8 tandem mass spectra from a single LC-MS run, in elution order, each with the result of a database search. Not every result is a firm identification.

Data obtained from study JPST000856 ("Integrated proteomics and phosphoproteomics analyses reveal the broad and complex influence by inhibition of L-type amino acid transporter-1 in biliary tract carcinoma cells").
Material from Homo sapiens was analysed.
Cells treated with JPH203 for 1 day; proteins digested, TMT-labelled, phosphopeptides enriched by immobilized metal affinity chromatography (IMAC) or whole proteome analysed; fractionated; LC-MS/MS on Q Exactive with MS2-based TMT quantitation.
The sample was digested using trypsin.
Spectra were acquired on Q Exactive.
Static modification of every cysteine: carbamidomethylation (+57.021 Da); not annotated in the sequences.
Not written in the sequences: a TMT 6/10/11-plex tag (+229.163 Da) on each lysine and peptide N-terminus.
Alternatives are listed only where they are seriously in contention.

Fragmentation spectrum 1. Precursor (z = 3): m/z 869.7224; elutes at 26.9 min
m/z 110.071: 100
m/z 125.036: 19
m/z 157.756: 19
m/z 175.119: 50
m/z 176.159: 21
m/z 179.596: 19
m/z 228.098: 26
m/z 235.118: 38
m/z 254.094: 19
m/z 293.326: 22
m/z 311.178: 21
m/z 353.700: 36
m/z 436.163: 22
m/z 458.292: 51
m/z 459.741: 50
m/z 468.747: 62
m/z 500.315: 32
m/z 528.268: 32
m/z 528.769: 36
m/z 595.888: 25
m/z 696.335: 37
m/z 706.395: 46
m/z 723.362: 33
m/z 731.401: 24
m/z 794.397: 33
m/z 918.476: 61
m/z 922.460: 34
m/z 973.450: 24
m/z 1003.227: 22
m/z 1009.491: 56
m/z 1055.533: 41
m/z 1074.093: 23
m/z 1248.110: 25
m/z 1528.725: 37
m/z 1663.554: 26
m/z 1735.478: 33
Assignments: [(175.119, "y1+ +R"), (723.362, "y7+"), (794.397, "y8+ +A"), (922.460, "y9+ +Q"), (1009.491, "y10+ +S"), (500.315, "b2+ +NR"), (706.395, "b4-H3PO4+"), (353.700, "b4-H3PO4++"), (918.476, "b6-H3PO4+"), (459.741, "b6-H3PO4++"), (1055.533, "b7-H3PO4+"), (528.268, "b7-H3PO4++"), (235.118, "HP internal"), (110.071, "imm. H"), (528.769, "b7-H3PO4++ isotope")]
Best candidate: NRHS(ph)PDHPGM(ox)GSSQASSSSSLR
Certainty: 0.90
Not ruled out: none
Elemental formula: C97[13C]4H165N35[15N]O41PS
Intensity explained: 54%
Neutral mass: 2606.145 Da

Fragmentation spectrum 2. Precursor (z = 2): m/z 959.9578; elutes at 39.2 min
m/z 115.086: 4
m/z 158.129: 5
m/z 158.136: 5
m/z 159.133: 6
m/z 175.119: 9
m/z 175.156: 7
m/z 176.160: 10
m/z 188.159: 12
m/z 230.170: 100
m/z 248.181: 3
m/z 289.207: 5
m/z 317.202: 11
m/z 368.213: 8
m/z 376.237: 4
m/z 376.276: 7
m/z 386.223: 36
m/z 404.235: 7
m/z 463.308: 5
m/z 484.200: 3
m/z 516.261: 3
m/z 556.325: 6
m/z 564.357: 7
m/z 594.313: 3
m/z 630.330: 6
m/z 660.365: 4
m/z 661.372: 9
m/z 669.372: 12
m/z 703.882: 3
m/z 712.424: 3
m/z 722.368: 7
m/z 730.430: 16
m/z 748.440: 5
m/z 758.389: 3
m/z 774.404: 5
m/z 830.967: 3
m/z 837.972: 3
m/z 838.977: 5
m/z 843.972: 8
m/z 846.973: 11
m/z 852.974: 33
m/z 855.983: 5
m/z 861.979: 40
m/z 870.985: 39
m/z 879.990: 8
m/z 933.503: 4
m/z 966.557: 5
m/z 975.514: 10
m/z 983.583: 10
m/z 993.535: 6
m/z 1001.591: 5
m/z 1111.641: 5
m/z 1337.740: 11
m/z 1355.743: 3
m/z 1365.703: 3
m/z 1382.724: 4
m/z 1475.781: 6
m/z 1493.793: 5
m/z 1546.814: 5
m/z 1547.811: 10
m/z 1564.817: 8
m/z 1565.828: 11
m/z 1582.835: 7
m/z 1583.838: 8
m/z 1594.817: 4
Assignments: [(376.276, "y1+ +K"), (463.308, "y2+ +S"), (564.357, "y3+ +T"), (317.202, "b1+ +S"), (484.200, "b2+ +S(ph)"), (730.430, "y5-H3PO4+"), (983.583, "y7-H3PO4+"), (1111.641, "y8-H3PO4+"), (556.325, "y8-H3PO4++"), (1337.740, "y10-H3PO4+"), (669.372, "y10-H3PO4++"), (386.223, "b2-H3PO4+"), (993.535, "b7-H3PO4+"), (289.207, "a1+"), (230.170, "intact tag")]
Best candidate: SS(ph)PEQPRPS(ph)TSK
Certainty: 0.95
Not ruled out: none
Elemental formula: C69[13C]8H131N19[15N]2O31P2
Intensity explained: 38%
Neutral mass: 1917.901 Da

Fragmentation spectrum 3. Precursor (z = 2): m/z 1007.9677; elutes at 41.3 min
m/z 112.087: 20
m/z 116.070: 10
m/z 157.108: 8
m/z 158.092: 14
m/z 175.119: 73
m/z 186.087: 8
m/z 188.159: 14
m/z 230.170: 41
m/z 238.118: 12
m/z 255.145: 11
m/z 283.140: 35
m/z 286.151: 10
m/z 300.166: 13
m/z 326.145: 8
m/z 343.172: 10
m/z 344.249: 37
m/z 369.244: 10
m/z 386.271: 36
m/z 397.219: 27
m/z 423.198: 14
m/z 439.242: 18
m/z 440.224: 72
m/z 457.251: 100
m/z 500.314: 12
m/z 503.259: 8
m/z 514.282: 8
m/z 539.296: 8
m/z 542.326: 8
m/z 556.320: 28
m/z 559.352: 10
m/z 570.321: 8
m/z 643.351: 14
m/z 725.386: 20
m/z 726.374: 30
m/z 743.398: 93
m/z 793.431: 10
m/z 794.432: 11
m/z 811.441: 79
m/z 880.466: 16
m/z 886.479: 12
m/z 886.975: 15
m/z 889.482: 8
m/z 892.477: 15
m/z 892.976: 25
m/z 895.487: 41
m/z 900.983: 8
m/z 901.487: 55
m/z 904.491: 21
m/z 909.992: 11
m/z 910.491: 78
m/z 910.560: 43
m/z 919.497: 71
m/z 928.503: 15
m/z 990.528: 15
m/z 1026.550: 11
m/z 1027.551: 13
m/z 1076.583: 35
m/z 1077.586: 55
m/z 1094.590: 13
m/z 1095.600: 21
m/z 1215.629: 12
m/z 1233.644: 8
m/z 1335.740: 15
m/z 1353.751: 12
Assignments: [(175.119, "y1+ +R"), (457.251, "y4+ +PGQ"), (556.320, "y5+ +V"), (643.351, "y6+ +S"), (811.441, "y8+ +PA"), (386.271, "b1+ +R"), (500.314, "b2+ +N"), (157.108, "y1-H2O+"), (158.092, "y1-NH3+"), (286.151, "y2-NH3+"), (343.172, "y3-NH3+"), (439.242, "y4-H2O+"), (440.224, "y4-NH3+"), (539.296, "y5-NH3+"), (793.431, "y8-H2O+"), (397.219, "y8-H2O++"), (880.466, "y9-H3PO4+"), (1076.583, "y11-H3PO4+"), (570.321, "b3-NH3+"), (743.398, "b5-H3PO4+"), (559.352, "a3+"), (186.087, "GQ internal"), (283.140, "PGQ internal"), (112.087, "imm. R-NH3"), (230.170, "intact tag")]
Best candidate: RNSSS(ph)PVS(ph)PASVPGQR
Certainty: 0.80
Not ruled out: RNSS(ph)SPVS(ph)PASVPGQR (0.15)
These differ only in where the modification sits.
Neutral mass: 2013.921 Da

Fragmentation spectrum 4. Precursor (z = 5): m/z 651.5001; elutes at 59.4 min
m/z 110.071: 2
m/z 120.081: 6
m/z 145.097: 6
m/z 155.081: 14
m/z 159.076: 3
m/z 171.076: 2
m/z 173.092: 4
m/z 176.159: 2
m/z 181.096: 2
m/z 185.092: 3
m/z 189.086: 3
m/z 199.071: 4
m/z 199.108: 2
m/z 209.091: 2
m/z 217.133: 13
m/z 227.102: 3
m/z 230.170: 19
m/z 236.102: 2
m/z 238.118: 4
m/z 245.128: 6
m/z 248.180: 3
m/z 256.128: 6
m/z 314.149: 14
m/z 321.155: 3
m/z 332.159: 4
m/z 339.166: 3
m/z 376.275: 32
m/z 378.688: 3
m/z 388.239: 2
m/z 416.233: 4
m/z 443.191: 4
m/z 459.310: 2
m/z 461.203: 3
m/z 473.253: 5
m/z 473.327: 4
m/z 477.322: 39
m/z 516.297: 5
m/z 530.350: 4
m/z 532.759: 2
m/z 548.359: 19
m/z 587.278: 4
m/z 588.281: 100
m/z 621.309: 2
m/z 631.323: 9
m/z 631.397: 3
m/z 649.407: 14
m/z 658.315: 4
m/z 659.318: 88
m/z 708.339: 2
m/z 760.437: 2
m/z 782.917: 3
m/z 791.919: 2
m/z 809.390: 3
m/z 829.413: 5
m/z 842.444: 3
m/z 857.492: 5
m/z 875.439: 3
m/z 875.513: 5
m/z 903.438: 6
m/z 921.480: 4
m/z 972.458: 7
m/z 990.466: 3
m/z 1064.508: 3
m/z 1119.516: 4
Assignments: [(376.275, "y1+ +K"), (477.322, "y2+ +T"), (548.359, "y3+ +A"), (649.407, "y4+ +T"), (416.233, "b2+ +GE"), (473.253, "b3+ +G"), (588.281, "b4+ +D"), (659.318, "b5+ +A"), (903.438, "b7+ +PF"), (990.466, "b8+ +S"), (1119.516, "b9+ +E"), (459.310, "y2-H2O+"), (530.350, "y3-H2O+"), (631.397, "y4-H2O+"), (760.437, "y5-H2O+"), (857.492, "y6-H2O+"), (972.458, "b8-H2O+"), (388.239, "a2+"), (631.323, "a5+"), (875.439, "a7+"), (145.097, "TA-CO internal"), (155.081, "PG internal"), (159.076, "GT internal"), (171.076, "TS-H2O internal"), (173.092, "TA internal"), (189.086, "TS internal"), (199.108, "EP-CO internal"), (209.091, "EP-H2O internal"), (217.133, "PF-CO internal"), (227.102, "EP internal"), (238.118, "PGT-H2O internal"), (245.128, "PF internal"), (256.128, "PGT internal"), (314.149, "PFS-H2O internal"), (332.159, "PFS internal"), (461.203, "PFSE internal"), (120.081, "imm. F"), (230.170, "intact tag")]
Best candidate: GEGDAPFSEPGTTSTQRPS(ph)S(ph)PETATK
Certainty: 0.20
Not ruled out: GEGDAPFSEPGTTS(ph)TQRPSS(ph)PETATK (0.15); GEGDAPFSEPGTT(ph)STQRPSS(ph)PETATK (0.10); GEGDAPFSEPGTTST(ph)QRPSS(ph)PETATK (0.10)
These differ only in where the modification sits.
Neutral mass: 3252.464 Da

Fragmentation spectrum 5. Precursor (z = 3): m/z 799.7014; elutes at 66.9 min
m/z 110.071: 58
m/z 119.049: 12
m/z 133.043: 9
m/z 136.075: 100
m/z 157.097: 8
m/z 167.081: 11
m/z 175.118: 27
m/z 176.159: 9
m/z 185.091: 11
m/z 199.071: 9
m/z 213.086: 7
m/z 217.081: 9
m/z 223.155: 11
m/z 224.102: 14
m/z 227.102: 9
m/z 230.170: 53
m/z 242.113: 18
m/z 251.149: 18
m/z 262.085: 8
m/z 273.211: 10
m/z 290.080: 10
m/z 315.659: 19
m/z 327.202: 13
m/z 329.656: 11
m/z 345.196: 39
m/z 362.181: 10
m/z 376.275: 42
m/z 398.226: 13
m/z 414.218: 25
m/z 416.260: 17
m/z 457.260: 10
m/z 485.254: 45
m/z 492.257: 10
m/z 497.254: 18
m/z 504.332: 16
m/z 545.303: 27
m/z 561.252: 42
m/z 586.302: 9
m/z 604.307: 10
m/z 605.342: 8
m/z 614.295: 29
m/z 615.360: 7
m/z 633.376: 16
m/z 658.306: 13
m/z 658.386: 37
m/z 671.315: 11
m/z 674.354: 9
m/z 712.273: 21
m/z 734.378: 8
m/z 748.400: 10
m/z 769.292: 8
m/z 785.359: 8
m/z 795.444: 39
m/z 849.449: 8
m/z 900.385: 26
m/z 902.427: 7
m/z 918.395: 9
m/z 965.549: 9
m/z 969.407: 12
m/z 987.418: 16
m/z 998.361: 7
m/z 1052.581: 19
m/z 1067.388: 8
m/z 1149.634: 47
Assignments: [(175.118, "y1+ +R"), (416.260, "y3+ +LQ"), (545.303, "y4+ +E"), (658.386, "y5+ +L"), (795.444, "y6+ +H"), (398.226, "y6++"), (965.549, "y8+ +GI"), (1052.581, "y9+ +S"), (1149.634, "y10+ +P"), (345.196, "b1+ +D"), (712.273, "b4+ +S(ph)AE"), (769.292, "b5+ +G"), (998.361, "b7+ +ND"), (414.218, "b2-H3PO4+"), (485.254, "b3-H3PO4+"), (614.295, "b4-H3PO4+"), (671.315, "b5-H3PO4+"), (785.359, "b6-H3PO4+"), (900.385, "b7-H3PO4+"), (987.418, "b8-H3PO4+"), (1067.388, "b8-H2O+"), (157.097, "PS-CO internal"), (167.081, "PS-H2O internal"), (185.091, "PS internal"), (223.155, "IH-CO internal"), (224.102, "PSG-H2O internal"), (242.113, "PSG internal"), (251.149, "IH internal"), (492.257, "PSGIH internal"), (605.342, "PSGIHL internal"), (110.071, "imm. H"), (136.075, "imm. Y"), (230.170, "intact tag")]
Best candidate: DS(ph)AEGNDSYPSGIHLELQR
Certainty: 0.99
Not ruled out: none
Elemental formula: C95[13C]4H155N27[15N]O39P
Intensity explained: 67%
Neutral mass: 2396.082 Da

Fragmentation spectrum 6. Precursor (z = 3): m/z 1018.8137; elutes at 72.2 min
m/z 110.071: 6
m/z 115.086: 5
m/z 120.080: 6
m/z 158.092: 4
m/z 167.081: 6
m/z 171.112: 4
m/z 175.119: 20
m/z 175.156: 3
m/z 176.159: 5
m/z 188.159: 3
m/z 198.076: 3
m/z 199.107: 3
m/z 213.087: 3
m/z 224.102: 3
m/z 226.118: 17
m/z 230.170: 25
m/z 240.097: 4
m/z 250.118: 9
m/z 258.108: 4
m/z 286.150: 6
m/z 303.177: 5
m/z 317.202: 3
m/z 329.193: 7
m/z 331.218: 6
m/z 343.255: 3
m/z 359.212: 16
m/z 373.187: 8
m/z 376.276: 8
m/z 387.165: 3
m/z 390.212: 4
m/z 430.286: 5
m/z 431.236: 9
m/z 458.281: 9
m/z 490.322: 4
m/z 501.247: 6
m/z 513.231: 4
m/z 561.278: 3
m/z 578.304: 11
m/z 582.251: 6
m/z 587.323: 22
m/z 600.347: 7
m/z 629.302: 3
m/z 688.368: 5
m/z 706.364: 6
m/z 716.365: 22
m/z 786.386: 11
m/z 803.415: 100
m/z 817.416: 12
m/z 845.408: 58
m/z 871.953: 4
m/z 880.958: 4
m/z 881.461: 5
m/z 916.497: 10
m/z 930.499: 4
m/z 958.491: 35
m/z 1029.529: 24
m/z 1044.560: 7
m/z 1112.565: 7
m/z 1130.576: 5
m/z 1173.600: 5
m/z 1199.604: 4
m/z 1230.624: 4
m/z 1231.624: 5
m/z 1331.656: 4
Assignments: [(175.119, "y1+ +R"), (303.177, "y2+ +Q"), (431.236, "y3+ +Q"), (578.304, "y4+ +F"), (706.364, "y5+ +Q"), (803.415, "y6+ +P"), (916.497, "y7+ +I"), (1044.560, "y8+ +Q"), (1173.600, "y9+ +E"), (1230.624, "y10+ +G"), (359.212, "b1+ +E"), (458.281, "b2+ +V"), (587.323, "b3+ +E"), (716.365, "b4+ +E"), (845.408, "b5+ +E"), (958.491, "b6+ +L"), (1029.529, "b7+ +A"), (1130.576, "b8+ +T"), (1331.656, "b11+ +SGG"), (158.092, "y1-NH3+"), (286.150, "y2-NH3+"), (561.278, "y4-NH3+"), (786.386, "y6-NH3+"), (1112.565, "b8-H2O+"), (1199.604, "b9-H2O+"), (331.218, "a1+"), (430.286, "a2+"), (688.368, "a4+"), (817.416, "a5+"), (930.499, "a6+"), (171.112, "PT-CO internal"), (199.107, "PT internal"), (226.118, "PQ internal"), (240.097, "EQ-H2O internal"), (258.108, "EQ internal"), (373.187, "PQF internal"), (501.247, "PQFQ internal"), (513.231, "PTGEQ internal"), (629.302, "PQFQQ internal"), (120.080, "imm. F"), (230.170, "intact tag"), (1231.624, "y10+ isotope")]
Best candidate: EVEEELATSGGQS(ph)PTGEQIPQFQQR
Certainty: 0.65
Not ruled out: EVEEELATSGGQSPT(ph)GEQIPQFQQR (0.20); EVEEELATS(ph)GGQSPTGEQIPQFQQR (0.15)
These differ only in where the modification sits.
Neutral mass: 3053.419 Da

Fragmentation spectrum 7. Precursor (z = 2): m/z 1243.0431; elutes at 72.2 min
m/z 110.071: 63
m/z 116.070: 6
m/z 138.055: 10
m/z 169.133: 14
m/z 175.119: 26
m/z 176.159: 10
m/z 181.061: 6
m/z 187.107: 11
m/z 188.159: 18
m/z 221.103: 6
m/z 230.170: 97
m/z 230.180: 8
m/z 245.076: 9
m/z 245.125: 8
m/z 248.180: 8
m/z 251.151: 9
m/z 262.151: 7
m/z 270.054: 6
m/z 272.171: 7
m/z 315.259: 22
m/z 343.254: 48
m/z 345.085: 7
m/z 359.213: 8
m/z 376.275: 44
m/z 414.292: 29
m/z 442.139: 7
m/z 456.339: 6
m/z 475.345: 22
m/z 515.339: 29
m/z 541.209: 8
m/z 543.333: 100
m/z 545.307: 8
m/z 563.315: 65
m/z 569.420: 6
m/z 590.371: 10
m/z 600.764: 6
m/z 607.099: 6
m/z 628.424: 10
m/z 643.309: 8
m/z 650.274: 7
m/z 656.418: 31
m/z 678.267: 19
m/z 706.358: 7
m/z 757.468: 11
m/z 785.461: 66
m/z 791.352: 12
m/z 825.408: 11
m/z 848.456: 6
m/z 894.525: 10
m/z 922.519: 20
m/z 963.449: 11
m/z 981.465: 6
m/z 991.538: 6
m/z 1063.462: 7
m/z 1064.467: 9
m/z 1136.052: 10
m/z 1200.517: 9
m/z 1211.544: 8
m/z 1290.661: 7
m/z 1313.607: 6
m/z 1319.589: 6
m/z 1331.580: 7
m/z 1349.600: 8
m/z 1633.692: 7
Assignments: [(175.119, "y1+ +R"), (262.151, "y2+ +S"), (563.315, "y5+ +STL"), (825.408, "y7+ +FD"), (343.254, "b1+ +L"), (414.292, "b2+ +A"), (543.333, "b3+ +E"), (656.418, "b4+ +I"), (785.461, "b5+ +E"), (922.519, "b6+ +H"), (245.125, "y2-NH3+"), (545.307, "y5-H2O+"), (981.465, "y9-H3PO4+"), (1211.544, "y11-H3PO4+"), (991.538, "b7-H3PO4+"), (315.259, "a1+"), (515.339, "a3+"), (628.424, "a4+"), (757.468, "a5+"), (894.525, "a6+"), (110.071, "imm. H"), (230.170, "intact tag")]
Best candidate: LAEIEHS(ph)STESS(ph)FDSTLSR
Certainty: 0.30
Not ruled out: LAEIEHSS(ph)TESS(ph)FDSTLSR (0.20); LAEIEHS(ph)STES(ph)SFDSTLSR (0.20); LAEIEHSS(ph)TES(ph)SFDSTLSR (0.15)
These differ only in where the modification sits.
Neutral mass: 2484.072 Da

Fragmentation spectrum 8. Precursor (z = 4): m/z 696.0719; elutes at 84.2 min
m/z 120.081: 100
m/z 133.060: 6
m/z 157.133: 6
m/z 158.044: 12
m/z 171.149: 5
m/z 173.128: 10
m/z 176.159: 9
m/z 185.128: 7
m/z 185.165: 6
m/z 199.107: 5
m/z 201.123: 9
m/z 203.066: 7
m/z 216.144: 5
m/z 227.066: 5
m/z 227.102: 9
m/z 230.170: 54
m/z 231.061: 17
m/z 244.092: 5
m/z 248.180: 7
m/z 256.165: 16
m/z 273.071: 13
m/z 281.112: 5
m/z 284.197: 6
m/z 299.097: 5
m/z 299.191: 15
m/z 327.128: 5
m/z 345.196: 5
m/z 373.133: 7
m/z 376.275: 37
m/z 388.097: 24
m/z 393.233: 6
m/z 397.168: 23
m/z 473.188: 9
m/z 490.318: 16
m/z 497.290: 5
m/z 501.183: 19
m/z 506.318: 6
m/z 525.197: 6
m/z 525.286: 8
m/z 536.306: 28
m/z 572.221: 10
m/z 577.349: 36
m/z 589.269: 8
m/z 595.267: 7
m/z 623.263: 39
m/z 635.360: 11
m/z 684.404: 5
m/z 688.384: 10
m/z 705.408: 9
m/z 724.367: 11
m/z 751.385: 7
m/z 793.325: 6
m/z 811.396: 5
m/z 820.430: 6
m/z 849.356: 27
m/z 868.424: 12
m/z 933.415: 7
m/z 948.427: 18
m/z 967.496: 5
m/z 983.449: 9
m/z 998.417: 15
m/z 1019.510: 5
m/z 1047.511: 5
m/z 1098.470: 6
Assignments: [(376.275, "y1+ +K"), (490.318, "y2+ +N"), (577.349, "y3+ +S"), (705.408, "y4+ +Q"), (820.430, "y5+ +D"), (967.496, "y6+ +F"), (397.168, "b1+ +S(ph)"), (623.263, "b3+ +PE"), (849.356, "b5+ +PE"), (948.427, "b6+ +V"), (688.384, "y4-NH3+"), (525.286, "b3-H3PO4+"), (751.385, "b5-H3PO4+"), (595.267, "a3+"), (199.107, "PE-CO internal"), (227.102, "PE internal"), (244.092, "DQ internal"), (373.133, "QED internal"), (120.081, "imm. F"), (230.170, "intact tag")]
Best candidate: S(ph)PEPEVLS(ph)TQEDLFDQSNK
Certainty: 0.65
Not ruled out: S(ph)PEPEVLST(ph)QEDLFDQSNK (0.30)
These differ only in where the modification sits.
Neutral mass: 2780.258 Da